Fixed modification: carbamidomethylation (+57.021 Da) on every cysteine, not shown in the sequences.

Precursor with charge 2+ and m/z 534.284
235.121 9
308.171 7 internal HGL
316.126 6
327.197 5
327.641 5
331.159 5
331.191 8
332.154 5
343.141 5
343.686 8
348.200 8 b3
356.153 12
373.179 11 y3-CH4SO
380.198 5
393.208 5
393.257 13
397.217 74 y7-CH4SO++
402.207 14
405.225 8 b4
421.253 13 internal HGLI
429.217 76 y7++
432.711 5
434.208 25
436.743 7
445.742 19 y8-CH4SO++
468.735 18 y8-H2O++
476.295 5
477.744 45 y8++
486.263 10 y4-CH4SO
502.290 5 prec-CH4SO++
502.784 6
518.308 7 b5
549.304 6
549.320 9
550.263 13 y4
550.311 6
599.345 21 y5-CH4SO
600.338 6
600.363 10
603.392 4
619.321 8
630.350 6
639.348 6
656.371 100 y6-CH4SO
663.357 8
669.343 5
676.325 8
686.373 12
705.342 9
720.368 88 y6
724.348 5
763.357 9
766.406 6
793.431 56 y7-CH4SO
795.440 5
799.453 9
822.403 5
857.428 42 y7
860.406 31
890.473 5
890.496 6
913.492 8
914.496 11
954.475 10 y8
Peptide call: IPHGLIM[+15.9949]DR
Estimated confidence: 99%
PTMs: oxidation on M7
Theoretical neutral mass: 1066.5594 Da
Protein: Hypoxanthine-guanine phosphoribosyltransferase (Hprt1, P00493)
Position in protein: 37-45
Organism: Mus musculus
Neutral mass: 1066.553 Da

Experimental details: The sample is from Mus musculus. Sample conditions: material: spleen macrophages; health: beta-thalassemia; genotype: Hbbth3/+ (heterozygous beta1/beta2 globin deletion). The digesting enzyme was trypsin. Tandem mass spectra were obtained on timsTOF Pro 2.